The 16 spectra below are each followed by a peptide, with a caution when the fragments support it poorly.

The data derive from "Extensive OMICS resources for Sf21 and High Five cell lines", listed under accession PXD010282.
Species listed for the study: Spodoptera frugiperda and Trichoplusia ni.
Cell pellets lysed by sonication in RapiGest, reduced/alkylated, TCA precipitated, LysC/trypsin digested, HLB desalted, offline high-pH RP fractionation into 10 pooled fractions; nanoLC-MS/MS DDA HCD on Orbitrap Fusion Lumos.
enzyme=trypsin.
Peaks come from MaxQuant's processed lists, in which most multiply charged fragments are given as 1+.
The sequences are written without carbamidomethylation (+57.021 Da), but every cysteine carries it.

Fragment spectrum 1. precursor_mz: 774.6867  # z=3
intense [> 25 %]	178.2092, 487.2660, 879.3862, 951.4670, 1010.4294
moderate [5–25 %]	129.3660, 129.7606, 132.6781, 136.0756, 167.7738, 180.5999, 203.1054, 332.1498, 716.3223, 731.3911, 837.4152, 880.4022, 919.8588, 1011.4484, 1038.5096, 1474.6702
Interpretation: DRLSDEYMM[+15.9949]TLNSFQATQR
Match confidence: fairly high
Error: -1.4 ppm; Protein: Syntaxin-7 (LOC113505867, A0A7E5WVJ2); Taxon: Trichoplusia ni; Order not shown by the fragments: D1-E6, M9-L11, S13-R19
Identified fragments: 837.4152 [y7], 951.4670 [y8], 716.3223 [b6], 879.3862 [b7], 1010.4294 [b8], 136.0756 [imm Y]

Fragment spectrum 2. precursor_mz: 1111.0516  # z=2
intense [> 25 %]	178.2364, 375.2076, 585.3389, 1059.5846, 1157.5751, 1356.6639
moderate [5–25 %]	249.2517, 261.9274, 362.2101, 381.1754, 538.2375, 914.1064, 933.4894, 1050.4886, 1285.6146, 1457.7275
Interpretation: LGGFEFLTAQGQDTGNPIPMK
Match confidence: fairly high
Error: +0.1 ppm; Protein: N-terminal kinase-like protein (LOC113498919, A0A7E5W421); Taxon: Trichoplusia ni; Order not shown by the fragments: L1-F4, E5-L7, G11-N16, P17-K21
Identified fragments: 585.3389 [y5], 1157.5751 [y11], 1285.6146 [y12], 1356.6639 [y13], 1457.7275 [y14], 375.2076 [b4], 362.2101 [int. FLT]

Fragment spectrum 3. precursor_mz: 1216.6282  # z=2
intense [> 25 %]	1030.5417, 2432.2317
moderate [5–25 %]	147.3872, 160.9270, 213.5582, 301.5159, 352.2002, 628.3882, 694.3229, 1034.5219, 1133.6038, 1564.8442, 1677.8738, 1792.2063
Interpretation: EKDPEGVLGQFVVQYDVERPK
Match confidence: fairly high
Error: +1.4 ppm; Protein: Inter-alpha-trypsin inhibitor heavy chain H4-like isoform X1 (LOC113492781, A0A7E5VDC6); Taxon: Trichoplusia ni; Order not shown by the fragments: E1-D3, P4-V7, L8-V12, Q14-D16, V17-K21
Identified fragments: 628.3882 [y5], 1034.5219 [y8], 1133.6038 [y9], 1677.8738 [y14], 1030.5417 [y18^2], 2432.2317 [precursor]

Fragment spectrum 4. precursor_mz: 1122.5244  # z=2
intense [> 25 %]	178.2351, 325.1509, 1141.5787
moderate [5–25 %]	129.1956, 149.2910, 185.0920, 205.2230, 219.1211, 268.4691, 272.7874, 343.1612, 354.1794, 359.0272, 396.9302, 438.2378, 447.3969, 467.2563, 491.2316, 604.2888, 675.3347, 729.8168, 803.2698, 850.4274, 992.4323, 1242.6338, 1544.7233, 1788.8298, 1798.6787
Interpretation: SPASIEDGNMTPQQIAEEAQK
Match confidence: fairly high
Error: -1.5 ppm; Protein: Disks large-associated protein 5 (LOC113498094, A0A7E5VZM5); Taxon: Trichoplusia ni; Order not shown by the fragments: S1-P2, A3-S4, E6-D7, G8-M10, P12-I15, E17-K21
Identified fragments: 604.2888 [y5], 675.3347 [y6], 1141.5787 [y10], 1242.6338 [y11], 1544.7233 [y14], 1788.8298 [y16], 185.0920 [b2], 343.1612 [b4], 325.1509 [b4-H2O], 438.2378 [b5-H2O], 354.1794 [int. PQQ]

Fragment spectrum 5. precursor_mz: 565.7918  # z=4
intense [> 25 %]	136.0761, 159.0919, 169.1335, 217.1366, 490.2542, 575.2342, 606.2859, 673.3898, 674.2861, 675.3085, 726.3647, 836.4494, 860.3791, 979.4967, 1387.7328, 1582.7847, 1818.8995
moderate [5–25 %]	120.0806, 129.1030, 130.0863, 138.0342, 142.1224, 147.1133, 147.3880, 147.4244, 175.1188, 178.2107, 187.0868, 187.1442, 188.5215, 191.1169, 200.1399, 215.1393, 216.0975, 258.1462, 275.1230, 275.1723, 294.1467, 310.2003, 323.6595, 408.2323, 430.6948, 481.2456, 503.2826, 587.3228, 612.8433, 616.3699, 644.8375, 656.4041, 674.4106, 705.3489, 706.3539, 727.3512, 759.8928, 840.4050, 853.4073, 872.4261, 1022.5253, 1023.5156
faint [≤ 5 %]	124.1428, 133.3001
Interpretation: LTNLLANHFEQPGVDQHQAK
Match confidence: fairly high
Error: -0.7 ppm; Protein: Vacuolar protein sorting-associated protein 16B (LOC113495218, A0A7E5VMY9); Taxon: Trichoplusia ni; Order not shown by the fragments: L1-T2, N3-L4, A6-Q11, P12-V14, D15-A19
Identified fragments: 147.1133 [y1], 726.3647 [y6], 979.4967 [y9], 490.2542 [y9^2], 853.4073 [y15^2], 1818.8995 [y16], 1023.5156 [y18^2], 215.1393 [b2], 705.3489 [b19^3], 129.1030 [y1-H2O], 130.0863 [y1-NH3], 200.1399 [y2-H2O], 481.2456 [y9-H2O^2], 187.1442 [a2], 120.0806 [imm F]

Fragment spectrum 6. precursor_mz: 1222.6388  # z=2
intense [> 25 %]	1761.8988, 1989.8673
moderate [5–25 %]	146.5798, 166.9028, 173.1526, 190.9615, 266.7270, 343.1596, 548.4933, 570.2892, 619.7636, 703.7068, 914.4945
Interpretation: NLDNLLPDFFLDLPSDTKPAAK
Match confidence: low
Identified fragments: 914.4945 [y9], 1761.8988 [y16], 343.1596 [b3], 570.2892 [b5]

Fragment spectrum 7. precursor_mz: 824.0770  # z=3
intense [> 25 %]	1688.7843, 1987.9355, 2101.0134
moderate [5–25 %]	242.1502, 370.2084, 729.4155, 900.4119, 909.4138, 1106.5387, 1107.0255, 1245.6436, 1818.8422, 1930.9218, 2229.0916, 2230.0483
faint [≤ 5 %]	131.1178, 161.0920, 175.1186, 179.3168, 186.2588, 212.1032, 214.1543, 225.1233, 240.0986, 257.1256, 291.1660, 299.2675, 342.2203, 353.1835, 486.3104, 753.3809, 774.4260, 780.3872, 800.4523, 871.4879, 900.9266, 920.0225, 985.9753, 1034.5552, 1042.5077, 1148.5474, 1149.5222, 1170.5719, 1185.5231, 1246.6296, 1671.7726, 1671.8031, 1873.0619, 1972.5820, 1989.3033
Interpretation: LQQIGIEPSQSSPESDRESNLR
Match confidence: fairly high
Error: -0.2 ppm; Protein: Uncharacterized protein LOC113495041 isoform X1 (LOC113495041, A0A7E5VM60); Taxon: Trichoplusia ni; Order not shown by the fragments: L1-Q2, P8-D16, R17-L21
Identified fragments: 175.1186 [y1], 774.4260 [y6], 1688.7843 [y15], 909.4138 [y16^2], 1930.9218 [y17], 1987.9355 [y18], 2101.0134 [y19], 2229.0916 [y20], 242.1502 [b2], 370.2084 [b3], 1148.5474 [b21^2], 1671.7726 [y15-NH3], 900.4119 [y16-H2O^2], 1042.5077 [y19-NH3^2], 1106.5387 [y20-NH3^2], 1170.5719 [y21-NH3^2], 225.1233 [b2-NH3], 353.1835 [b3-NH3], 214.1543 [a2], 342.2203 [a3], 257.1256 [int. QQ]

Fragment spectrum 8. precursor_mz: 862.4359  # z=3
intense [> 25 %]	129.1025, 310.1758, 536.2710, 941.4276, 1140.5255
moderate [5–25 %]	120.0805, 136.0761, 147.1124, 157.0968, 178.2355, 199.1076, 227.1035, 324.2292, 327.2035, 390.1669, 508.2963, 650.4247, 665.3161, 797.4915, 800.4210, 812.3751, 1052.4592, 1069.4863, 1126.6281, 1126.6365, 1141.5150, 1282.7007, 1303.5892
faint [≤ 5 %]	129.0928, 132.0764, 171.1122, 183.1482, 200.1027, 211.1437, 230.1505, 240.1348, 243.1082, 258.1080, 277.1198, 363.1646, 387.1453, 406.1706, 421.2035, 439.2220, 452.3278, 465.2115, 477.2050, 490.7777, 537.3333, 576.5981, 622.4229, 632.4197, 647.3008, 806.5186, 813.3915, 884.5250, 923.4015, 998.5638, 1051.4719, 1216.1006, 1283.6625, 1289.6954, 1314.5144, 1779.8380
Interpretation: GVPTKPLIFSNQYAQEFEPEYK
Match confidence: high
Error: +0.4 ppm; Protein: Protein lap4 isoform X1 (LOC113496801, A0A7E5VUW9); Taxon: Trichoplusia ni; Order not shown by the fragments: G1-V2, P3-I8, F9-Q12
Identified fragments: 147.1124 [y1], 310.1758 [y2], 439.2220 [y3], 536.2710 [y4], 665.3161 [y5], 812.3751 [y6], 941.4276 [y7], 1069.4863 [y8], 1140.5255 [y9], 1303.5892 [y10], 157.0968 [b2], 806.5186 [b8], 1282.7007 [b12], 421.2035 [y3-H2O], 647.3008 [y5-H2O], 923.4015 [y7-H2O], 1051.4719 [y8-H2O], 1052.4592 [y8-NH3], 129.1025 [a2], 171.1122 [int. PT-CO], 183.1482 [int. PL-CO], 199.1076 [int. PT], 200.1027 [int. AQ], 211.1437 [int. PL], 227.1035 [int. EP], 230.1505 [int. TK], 243.1082 [int. NQ], 258.1080 [int. QE], 277.1198 [int. EF], 324.2292 [int. PLI], 327.2035 [int. PTK], 363.1646 [int. QYA], 390.1669 [int. PEY], 406.1706 [int. NQY], 452.3278 [int. KPLI], 650.4247 [int. PTKPLI], 120.0805 [imm F], 136.0761 [imm Y]

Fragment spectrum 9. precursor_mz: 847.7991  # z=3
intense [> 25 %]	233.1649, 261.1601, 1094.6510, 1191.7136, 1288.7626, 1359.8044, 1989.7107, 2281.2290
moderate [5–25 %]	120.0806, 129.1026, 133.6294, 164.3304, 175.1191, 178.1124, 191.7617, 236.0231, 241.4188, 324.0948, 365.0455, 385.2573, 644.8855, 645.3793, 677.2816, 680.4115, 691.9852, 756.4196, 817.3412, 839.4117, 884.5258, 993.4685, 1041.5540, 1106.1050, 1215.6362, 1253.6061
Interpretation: LFAQLQTQHDAPPPIKLEEPIR
Match confidence: fairly high
Error: +0.1 ppm; Protein: RNA cytidine acetyltransferase (LOC113500035, A0A7E5W744); Taxon: Trichoplusia ni; Order not shown by the fragments: L1-F2, A3-Q4, L5-D10, P14-I15, L17-E19, P20-I21
Identified fragments: 175.1191 [y1], 385.2573 [y3], 756.4196 [y6], 884.5258 [y7], 1094.6510 [y9], 1191.7136 [y10], 1288.7626 [y11], 644.8855 [y11^2], 1359.8044 [y12], 680.4115 [y12^2], 1041.5540 [y18^2], 2281.2290 [y20], 261.1601 [b2], 1253.6061 [b11], 233.1649 [a2], 120.0806 [imm F]

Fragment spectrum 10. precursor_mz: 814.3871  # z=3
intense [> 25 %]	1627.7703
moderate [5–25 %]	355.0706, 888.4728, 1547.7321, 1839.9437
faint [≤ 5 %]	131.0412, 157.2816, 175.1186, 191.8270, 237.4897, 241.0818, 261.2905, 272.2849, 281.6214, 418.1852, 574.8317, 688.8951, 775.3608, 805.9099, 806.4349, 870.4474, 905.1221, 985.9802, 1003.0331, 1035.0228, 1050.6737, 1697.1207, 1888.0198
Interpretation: EEDPMTQSM[+15.9949]VETGPPRPAPLSR
Match confidence: fairly high
Not ruled out: EEDPM[+15.9949]TQSMVETGPPRPAPLSR, very low
Error: +1.3 ppm; Protein: Kinesin-like protein KIF21A (LOC113502230, A0A7E5WFQ2); Taxon: Trichoplusia ni; Order not shown by the fragments: E1-P4, T6-Q7, S8-M9, V10-E11, T12-S21
Identified fragments, taking the likeliest candidate: 175.1186 [y1], 574.8317 [y11^2], 688.8951 [y13^2], 805.9099 [y15^2], 1839.9437 [y17], 985.9802 [y18^2], 241.0818 [b2-H2O]

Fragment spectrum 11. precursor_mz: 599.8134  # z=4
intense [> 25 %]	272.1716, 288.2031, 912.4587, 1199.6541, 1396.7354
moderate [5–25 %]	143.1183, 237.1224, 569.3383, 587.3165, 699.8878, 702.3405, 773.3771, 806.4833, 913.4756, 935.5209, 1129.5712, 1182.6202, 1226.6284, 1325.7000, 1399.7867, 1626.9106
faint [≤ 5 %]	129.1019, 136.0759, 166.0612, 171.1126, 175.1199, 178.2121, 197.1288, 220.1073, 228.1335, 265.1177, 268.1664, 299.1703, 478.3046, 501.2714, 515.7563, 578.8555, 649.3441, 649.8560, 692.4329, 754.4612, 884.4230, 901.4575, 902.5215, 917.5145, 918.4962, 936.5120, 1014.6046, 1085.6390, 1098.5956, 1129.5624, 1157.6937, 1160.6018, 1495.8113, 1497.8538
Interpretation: VHGAGNTIHLEPVAVQADSLDPR
Match confidence: fairly high
Error: +0.0 ppm; Protein: Protein flightless-1 (LOC113502210, A0A7E5WH38); Taxon: Trichoplusia ni; Order not shown by the fragments: V1-E11, S19-D21
Identified fragments: 175.1199 [y1], 272.1716 [y2], 587.3165 [y5], 702.3405 [y6], 773.3771 [y7], 1129.5712 [b11], 1226.6284 [b12], 1325.7000 [b13], 1396.7354 [b14], 1495.8113 [b15], 884.4230 [y8-NH3], 268.1664 [int. PVA], 299.1703 [int. AVQ]

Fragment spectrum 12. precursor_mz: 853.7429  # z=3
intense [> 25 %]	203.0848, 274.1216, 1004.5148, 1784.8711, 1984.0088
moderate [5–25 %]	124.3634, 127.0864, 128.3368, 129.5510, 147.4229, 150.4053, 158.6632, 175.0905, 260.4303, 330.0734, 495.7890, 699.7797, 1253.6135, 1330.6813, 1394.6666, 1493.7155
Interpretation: AMAMATPTPGHVAAM[+15.9949]TPEQLQAYR
Match confidence: fairly high
Error: -0.4 ppm; Order not shown by the fragments: A1-M2, M4-T8, P9-V12, A13-T16, P17-R24
Identified fragments: 1004.5148 [y8], 1394.6666 [y12], 1784.8711 [y16], 203.0848 [b2], 274.1216 [b3], 1330.6813 [y12-CH4SO], 175.0905 [a2]

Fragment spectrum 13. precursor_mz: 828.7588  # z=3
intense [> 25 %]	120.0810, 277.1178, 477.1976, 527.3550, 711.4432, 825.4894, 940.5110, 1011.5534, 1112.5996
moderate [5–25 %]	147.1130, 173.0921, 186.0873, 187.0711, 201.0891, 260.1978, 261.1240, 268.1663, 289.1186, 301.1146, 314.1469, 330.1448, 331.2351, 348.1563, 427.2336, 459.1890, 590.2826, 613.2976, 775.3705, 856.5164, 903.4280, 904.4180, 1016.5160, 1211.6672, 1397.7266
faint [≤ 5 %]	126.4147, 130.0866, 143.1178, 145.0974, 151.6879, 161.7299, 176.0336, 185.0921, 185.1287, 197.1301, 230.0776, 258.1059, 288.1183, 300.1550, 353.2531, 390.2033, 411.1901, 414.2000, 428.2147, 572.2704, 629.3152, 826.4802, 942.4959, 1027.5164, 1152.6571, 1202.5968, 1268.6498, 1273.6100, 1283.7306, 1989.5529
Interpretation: EAFEIGQQIADAVTADNPSPVALK
Match confidence: high
Error: +0.1 ppm; Order not shown by the fragments: E1-A2, G6-Q7, D11-A12, P18-S19, P20-V21
Identified fragments: 147.1130 [y1], 260.1978 [y2], 331.2351 [y3], 527.3550 [y5], 711.4432 [y7], 825.4894 [y8], 940.5110 [y9], 1011.5534 [y10], 1112.5996 [y11], 1211.6672 [y12], 1397.7266 [y14], 201.0891 [b2], 348.1563 [b3], 477.1976 [b4], 590.2826 [b5], 775.3705 [b7], 903.4280 [b8], 1016.5160 [b9], 1273.6100 [b12], 130.0866 [y1-NH3], 330.1448 [b3-H2O], 459.1890 [b4-H2O], 572.2704 [b5-H2O], 173.0921 [a2], 185.0921 [int. PS], 185.1287 [int. IA], 186.0873 [int. GQ], 187.0711 [int. AD], 197.1301 [int. PV], 230.0776 [int. DN], 268.1663 [int. PVA], 277.1178 [int. FE], 288.1183 [int. TAD], 300.1550 [int. EIG], 301.1146 [int. ADN], 314.1469 [int. GQQ], 390.2033 [int. FEI], 427.2336 [int. IGQQ], 428.2147 [int. EIGQ], 120.0810 [imm F]

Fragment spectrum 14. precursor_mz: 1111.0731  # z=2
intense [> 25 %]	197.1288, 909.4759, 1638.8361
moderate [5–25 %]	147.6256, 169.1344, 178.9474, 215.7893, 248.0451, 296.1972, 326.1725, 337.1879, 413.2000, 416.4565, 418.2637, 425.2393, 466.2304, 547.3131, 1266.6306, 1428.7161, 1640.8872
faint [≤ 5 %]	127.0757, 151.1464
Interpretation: VPVESAPLYENISQFESALK
Match confidence: fairly high
Error: +0.1 ppm; Protein: U7 snRNA-associated Sm-like protein LSm11 (LOC113493688, A0A7E5VGP7); Taxon: Trichoplusia ni; Order not shown by the fragments: V1-P2, S5-A6, P7-L8, Y9-I12, S13-F15, S17-K20
Identified fragments: 418.2637 [y4], 547.3131 [y5], 909.4759 [y8], 1428.7161 [y12], 1638.8361 [y14], 197.1288 [b2], 296.1972 [b3], 425.2393 [b4], 169.1344 [a2], 326.1725 [int. PVE]

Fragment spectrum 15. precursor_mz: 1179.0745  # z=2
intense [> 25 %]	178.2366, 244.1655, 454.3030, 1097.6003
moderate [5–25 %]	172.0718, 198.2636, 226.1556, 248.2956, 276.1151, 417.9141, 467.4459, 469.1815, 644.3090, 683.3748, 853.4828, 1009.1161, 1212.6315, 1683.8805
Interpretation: GNVNSSDPLNFDPFGLNDPLPK
Match confidence: fairly high
Error: +0.4 ppm; Order not shown by the fragments: G1-N2, V3-D7, P8-F11, P13-F14, G15-L16, N17-D18, P19-L20, P21-K22
Identified fragments: 244.1655 [y2], 454.3030 [y4], 683.3748 [y6], 853.4828 [y8], 1097.6003 [y10], 1212.6315 [y11], 1683.8805 [y15], 172.0718 [b2], 226.1556 [y2-H2O], 644.3090 [int. PFGLND]

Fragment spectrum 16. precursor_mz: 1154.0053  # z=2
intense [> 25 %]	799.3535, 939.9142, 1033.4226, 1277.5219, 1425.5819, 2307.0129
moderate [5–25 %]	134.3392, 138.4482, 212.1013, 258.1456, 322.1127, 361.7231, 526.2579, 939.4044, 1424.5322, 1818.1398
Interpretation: INSDPNNKFEDAYSGEYSEK
Match confidence: low
Identified fragments: 526.2579 [y4], 799.3535 [y7], 1277.5219 [y11], 939.4044 [y16^2], 258.1456 [y2-H2O], 2307.0129 [precursor]